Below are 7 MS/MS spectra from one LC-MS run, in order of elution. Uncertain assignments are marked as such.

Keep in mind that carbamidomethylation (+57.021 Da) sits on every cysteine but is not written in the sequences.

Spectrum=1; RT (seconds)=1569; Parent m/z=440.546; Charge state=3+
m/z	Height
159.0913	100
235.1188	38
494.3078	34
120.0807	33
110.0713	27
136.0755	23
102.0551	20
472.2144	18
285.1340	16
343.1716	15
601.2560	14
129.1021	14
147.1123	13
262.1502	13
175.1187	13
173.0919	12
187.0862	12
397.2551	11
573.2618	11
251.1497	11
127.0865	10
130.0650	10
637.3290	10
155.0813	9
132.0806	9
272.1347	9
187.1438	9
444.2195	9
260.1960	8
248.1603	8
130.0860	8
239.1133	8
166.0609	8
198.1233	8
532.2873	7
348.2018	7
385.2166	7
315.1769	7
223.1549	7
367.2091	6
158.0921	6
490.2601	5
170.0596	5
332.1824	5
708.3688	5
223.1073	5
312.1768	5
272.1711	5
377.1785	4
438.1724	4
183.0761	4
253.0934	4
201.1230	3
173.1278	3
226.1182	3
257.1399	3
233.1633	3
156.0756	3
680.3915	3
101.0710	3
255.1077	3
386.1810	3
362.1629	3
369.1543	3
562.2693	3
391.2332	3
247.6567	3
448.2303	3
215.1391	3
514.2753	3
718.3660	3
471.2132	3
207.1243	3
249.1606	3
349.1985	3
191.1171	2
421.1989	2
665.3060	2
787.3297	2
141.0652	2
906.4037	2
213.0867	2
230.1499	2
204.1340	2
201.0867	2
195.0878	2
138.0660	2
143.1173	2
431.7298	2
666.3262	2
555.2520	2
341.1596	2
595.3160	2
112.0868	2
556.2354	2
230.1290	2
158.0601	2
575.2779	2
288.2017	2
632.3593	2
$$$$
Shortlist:
#1 RDAEEWFHTK via the M+1 peak - 99%
Peak annotations: imm. E at 102.0551 | imm. H at 110.0713 | imm. R-NH3 at 112.0868 | imm. F at 120.0807 | y1-H2O at 129.1021 | y1-NH3 at 130.0860 | y1 at 147.1123 | imm. W at 159.0913 | y2-H2O at 230.1499 | y2 at 248.1603 | b2-NH3 at 255.1077 | b2 at 272.1347 | a3 at 315.1769 | b3 at 343.1716 | y3-H2O at 367.2091 | y3 at 385.2166 | internal FHT at 386.1810 | a4 at 444.2195 | internal WFH at 471.2132 | b4 at 472.2144 | y4-H2O at 514.2753 | y4 at 532.2873 | a5 at 573.2618 | b5 at 601.2560 | y5 at 718.3660 | b6 at 787.3297

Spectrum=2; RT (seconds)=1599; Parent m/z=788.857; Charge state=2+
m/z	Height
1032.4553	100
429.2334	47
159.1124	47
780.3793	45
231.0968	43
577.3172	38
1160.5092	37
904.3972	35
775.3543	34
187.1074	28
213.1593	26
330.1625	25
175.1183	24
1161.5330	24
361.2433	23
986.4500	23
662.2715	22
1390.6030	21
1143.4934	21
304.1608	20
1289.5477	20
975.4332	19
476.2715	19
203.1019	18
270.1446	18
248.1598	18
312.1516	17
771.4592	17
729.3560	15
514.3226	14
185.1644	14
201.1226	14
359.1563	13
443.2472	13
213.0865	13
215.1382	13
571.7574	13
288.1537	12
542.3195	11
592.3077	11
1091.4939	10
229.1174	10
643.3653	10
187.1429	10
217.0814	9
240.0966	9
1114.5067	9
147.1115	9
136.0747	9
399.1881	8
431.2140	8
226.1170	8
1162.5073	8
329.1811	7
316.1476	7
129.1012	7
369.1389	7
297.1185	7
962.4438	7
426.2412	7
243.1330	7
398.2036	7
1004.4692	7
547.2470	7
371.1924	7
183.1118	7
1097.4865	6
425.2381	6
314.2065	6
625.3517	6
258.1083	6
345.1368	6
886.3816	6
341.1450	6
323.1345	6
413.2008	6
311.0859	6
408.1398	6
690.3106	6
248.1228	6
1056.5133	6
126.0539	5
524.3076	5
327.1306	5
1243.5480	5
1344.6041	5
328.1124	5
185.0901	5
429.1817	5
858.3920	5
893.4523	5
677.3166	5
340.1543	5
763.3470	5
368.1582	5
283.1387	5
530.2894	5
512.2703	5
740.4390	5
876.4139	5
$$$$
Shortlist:
#1 SVTEQGAELS[Formyl]NEER - 90%
Peak annotations: a2 at 159.1124 | y1 at 175.1183 | b2 at 187.1074 | internal GAE-H2O at 240.0966 | internal GAE at 258.1083 | b3-H2O at 270.1446 | b3 at 288.1537 | y2 at 304.1608 | internal VTE-H2O at 312.1516 | internal VTE at 330.1625 | internal TEQ-H2O at 341.1450 | internal TEQ at 359.1563 | internal GAEL at 371.1924 | b4-H2O at 399.1881 | y4 at 547.2470 | y10-H2O(2+) at 571.7574 | y5 at 662.2715 | y6 at 775.3543 | y7-H2O at 886.3816 | y7 at 904.3972 | y8 at 975.4332 | y9 at 1032.4553 | y10-NH3 at 1143.4934 | y10 at 1160.5092 | y11 at 1289.5477 | y12 at 1390.6030

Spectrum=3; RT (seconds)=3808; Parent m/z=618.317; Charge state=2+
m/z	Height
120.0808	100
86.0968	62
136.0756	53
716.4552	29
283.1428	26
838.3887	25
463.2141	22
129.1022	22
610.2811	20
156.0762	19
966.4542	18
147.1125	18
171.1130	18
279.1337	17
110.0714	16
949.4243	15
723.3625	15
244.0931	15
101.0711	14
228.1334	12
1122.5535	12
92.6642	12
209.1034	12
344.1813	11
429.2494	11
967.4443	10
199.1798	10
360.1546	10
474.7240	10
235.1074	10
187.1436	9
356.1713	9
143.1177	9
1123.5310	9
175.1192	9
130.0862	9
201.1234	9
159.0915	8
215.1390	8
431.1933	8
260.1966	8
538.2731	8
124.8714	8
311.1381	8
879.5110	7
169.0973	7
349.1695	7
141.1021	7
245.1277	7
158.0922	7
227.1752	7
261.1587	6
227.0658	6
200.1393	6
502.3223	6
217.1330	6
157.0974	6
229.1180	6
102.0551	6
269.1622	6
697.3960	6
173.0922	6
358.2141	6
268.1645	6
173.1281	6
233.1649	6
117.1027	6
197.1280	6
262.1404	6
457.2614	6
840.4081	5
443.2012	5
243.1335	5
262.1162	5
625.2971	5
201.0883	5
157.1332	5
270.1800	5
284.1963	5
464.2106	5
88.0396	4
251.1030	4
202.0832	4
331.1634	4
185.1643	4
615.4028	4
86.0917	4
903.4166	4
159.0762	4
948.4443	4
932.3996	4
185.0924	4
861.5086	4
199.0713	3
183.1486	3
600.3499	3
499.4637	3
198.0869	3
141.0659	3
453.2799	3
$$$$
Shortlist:
#1 LGVQDLFNSS[Formyl]K - 85%
#2 LGVQDLFNS[Formyl]SK - 5%
Peak annotations, taking the likeliest candidate: imm. L/I at 86.0968 | imm. D at 88.0396 | imm. Q at 101.0711 | imm. F at 120.0808 | y1-H2O at 129.1022 | y1-NH3 at 130.0862 | a2 at 143.1177 | y1 at 147.1125 | b2 at 171.1130 | y2 at 262.1404 | b3 at 270.1800 | y3-H2O at 331.1634 | y3 at 349.1695 | y4 at 463.2141 | y8-H2O(2+) at 474.7240 | y5 at 610.2811 | y6 at 723.3625 | y7 at 838.3887 | y8-H2O at 948.4443 | y8-NH3 at 949.4243 | y8 at 966.4542 | y10 at 1122.5535

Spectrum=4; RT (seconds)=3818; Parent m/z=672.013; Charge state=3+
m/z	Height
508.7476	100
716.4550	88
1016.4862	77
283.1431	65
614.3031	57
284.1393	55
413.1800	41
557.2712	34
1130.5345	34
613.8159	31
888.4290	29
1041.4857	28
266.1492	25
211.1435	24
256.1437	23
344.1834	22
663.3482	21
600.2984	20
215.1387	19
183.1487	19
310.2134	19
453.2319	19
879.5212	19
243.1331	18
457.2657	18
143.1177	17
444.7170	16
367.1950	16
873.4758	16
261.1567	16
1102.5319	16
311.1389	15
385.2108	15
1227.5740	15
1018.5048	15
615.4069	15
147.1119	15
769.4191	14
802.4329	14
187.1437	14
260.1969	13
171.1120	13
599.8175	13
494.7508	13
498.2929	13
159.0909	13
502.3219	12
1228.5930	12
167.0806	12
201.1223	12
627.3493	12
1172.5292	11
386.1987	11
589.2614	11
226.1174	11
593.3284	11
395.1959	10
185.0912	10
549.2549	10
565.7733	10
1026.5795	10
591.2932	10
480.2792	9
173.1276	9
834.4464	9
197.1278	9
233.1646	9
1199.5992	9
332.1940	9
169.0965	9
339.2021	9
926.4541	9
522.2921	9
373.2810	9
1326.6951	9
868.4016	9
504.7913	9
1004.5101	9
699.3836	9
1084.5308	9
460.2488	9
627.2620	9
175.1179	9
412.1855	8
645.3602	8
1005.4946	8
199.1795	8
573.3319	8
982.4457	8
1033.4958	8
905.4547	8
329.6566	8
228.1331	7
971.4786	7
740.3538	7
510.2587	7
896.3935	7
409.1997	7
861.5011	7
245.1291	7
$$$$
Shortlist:
#1 AAPSVTLFPPSS[Formyl]EELQANK - 20%
#2 AAPSVTLFPPS[Formyl]SEELQANK - 15%
Peak annotations, taking the likeliest candidate: y1 at 147.1119 | y2 at 261.1567 | y3 at 332.1940 | y4 at 460.2488 | y10(2+) at 565.7733 | y5 at 573.3319 | y11(2+) at 614.3031 | b8-H2O at 769.4191 | y9 at 1033.4958 | y10 at 1130.5345 | y11 at 1227.5740

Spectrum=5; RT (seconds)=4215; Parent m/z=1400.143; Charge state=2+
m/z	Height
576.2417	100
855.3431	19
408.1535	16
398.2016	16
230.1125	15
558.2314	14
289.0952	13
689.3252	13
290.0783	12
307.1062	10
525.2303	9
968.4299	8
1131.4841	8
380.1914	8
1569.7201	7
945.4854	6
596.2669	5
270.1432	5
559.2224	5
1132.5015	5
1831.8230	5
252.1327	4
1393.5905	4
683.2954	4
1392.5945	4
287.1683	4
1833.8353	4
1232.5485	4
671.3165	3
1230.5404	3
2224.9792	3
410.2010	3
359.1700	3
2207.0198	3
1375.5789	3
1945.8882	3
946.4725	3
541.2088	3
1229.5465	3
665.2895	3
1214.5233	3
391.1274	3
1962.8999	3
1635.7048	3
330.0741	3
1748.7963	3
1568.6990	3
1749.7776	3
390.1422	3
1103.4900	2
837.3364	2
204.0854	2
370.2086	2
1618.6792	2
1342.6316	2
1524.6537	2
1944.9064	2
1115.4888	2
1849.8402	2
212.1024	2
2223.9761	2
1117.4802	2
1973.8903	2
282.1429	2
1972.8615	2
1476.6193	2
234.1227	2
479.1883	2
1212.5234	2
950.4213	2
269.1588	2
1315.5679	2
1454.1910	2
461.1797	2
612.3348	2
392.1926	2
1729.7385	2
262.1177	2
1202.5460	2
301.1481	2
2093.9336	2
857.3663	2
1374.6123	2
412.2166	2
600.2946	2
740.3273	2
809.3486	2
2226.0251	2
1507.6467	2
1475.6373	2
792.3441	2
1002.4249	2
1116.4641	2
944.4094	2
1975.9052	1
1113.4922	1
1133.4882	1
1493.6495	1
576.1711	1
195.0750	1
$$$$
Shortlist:
#1 NFPPSQDASGDLYTTSSQLTLPATQC - 99%
Peak annotations: internal TQ-H2O at 212.1024 | internal TQ at 230.1125 | a2 at 234.1227 | internal PAT-H2O at 252.1327 | b2 at 262.1177 | internal PAT at 270.1432 | internal PPS at 282.1429 | y2-H2O at 289.0952 | y2-NH3 at 290.0783 | internal ATQ at 301.1481 | y2 at 307.1062 | b3 at 359.1700 | y3-H2O at 390.1422 | y3-NH3 at 391.1274 | internal PATQ at 398.2016 | y3 at 408.1535 | internal PPSQ at 410.2010 | y4-H2O at 461.1797 | y4 at 479.1883 | internal PPSQD at 525.2303 | y5-H2O at 558.2314 | y5-NH3 at 559.2224 | y5 at 576.2417 | internal PPSQDA at 596.2669 | b6 at 671.3165 | y6 at 689.3252 | b8 at 857.3663 | b9 at 944.4094 | b11 at 1116.4641 | b12-NH3 at 1212.5234 | b12 at 1229.5465 | b12 M+1 at 1230.5404 | b13-NH3 at 1375.5789 | b13 at 1392.5945 | b13 M+1 at 1393.5905 | b14-H2O at 1475.6373 | b14-NH3 at 1476.6193 | b14 at 1493.6495 | b20-NH3 at 2093.9336 | b21-NH3 at 2207.0198

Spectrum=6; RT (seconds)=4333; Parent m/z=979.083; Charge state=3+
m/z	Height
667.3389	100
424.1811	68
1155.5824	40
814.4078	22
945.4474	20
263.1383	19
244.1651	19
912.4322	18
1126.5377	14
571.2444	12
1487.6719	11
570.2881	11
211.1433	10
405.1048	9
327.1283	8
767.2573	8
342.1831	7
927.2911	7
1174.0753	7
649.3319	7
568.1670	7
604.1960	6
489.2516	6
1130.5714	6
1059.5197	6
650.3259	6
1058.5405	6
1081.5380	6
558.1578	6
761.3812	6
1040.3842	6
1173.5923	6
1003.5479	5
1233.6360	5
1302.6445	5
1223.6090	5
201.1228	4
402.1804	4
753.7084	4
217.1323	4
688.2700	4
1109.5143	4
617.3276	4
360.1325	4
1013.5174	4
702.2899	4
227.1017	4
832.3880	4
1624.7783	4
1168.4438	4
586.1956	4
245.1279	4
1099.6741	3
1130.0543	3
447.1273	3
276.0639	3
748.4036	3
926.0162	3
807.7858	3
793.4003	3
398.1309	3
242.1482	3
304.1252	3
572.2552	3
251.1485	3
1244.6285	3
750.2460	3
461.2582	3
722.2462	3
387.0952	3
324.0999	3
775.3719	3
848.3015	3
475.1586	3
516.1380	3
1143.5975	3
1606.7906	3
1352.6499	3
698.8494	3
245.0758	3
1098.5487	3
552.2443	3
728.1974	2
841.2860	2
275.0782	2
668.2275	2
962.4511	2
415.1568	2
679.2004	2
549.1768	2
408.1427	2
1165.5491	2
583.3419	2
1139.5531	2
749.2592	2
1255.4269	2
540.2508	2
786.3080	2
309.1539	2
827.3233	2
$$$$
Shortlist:
#1 AQCDEYCIQGDNCFP[Oxidation]IMFPPNDPK via the M+3 peak - 90%
Peak annotations: y2 at 244.1651 | internal PPN at 309.1539 | internal PND at 327.1283 | internal FPP at 342.1831 | b3 at 360.1325 | internal CDE-H2O at 387.0952 | internal CIQ at 402.1804 | internal CDE at 405.1048 | internal QGDN at 415.1568 | internal PPND at 424.1811 | internal GDNC at 447.1273 | b4 at 475.1586 | internal IMFP at 489.2516 | internal CDEY at 568.1670 | y5 at 570.2881 | b5-H2O at 586.1956 | b5 at 604.1960 | y6-H2O at 649.3319 | y6 at 667.3389 | b6-H2O at 749.2592 | b6-NH3 at 750.2460 | b6 at 767.2573 | y7 at 814.4078 | b7 at 927.2911 | y8 at 945.4474 | b8 at 1040.3842 | y9 at 1058.5405 | b9 at 1168.4438

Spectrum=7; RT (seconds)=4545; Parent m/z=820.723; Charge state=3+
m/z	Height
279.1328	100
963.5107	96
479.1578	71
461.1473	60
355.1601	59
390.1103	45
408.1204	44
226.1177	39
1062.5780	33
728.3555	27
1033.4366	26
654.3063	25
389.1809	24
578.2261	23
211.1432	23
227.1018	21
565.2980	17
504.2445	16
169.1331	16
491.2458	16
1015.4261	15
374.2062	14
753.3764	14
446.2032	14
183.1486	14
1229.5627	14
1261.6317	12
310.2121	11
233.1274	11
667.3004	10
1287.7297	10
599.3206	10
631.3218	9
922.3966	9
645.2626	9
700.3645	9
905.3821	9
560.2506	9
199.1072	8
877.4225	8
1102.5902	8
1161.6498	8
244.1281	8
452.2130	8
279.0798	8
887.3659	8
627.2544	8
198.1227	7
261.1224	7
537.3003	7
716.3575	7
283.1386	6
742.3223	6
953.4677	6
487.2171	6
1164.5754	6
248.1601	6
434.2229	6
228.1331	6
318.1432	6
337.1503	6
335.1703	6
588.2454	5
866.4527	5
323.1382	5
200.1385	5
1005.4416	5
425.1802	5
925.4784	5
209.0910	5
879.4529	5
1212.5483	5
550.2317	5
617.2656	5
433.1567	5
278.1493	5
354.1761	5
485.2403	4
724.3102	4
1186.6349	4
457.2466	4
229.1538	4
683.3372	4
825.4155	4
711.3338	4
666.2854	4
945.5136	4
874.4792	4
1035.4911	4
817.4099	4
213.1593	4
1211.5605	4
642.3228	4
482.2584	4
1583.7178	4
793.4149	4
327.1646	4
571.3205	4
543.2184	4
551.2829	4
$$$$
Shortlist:
#1 FGYGYGPYQPVPEQPLYPQPY - 99%
Peak annotations: y2-H2O at 261.1224 | y2 at 279.1328 | y3-H2O at 389.1809 | b4 at 425.1802 | y4-NH3 at 487.2171 | y4 at 504.2445 | a5 at 560.2506 | b5 at 588.2454 | b6-H2O at 627.2544 | b6 at 645.2626 | y5 at 667.3004 | b7-H2O at 724.3102 | b7 at 742.3223 | b8-H2O at 887.3659 | b8 at 905.3821 | a9 at 1005.4416 | b9-H2O at 1015.4261 | b9 at 1033.4366 | b11-H2O at 1211.5605 | b11-NH3 at 1212.5483 | b11 at 1229.5627 | b14 at 1583.7178

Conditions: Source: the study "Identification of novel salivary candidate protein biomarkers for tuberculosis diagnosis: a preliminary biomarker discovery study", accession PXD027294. The specimen is from Homo sapiens. Saliva from people presenting with symptoms suggestive of tuberculosis was profiled by label-free shotgun proteomics to find candidate diagnostic protein biomarkers. Eleven confirmed TB cases were age-matched with eleven patients with other respiratory diseases, and pooled TB and non-TB samples were also run. Sample conditions: material: saliva. Protein digestion was performed with trypsin. Mass spectrometer: Q Exactive. Fragmentation method: HCD.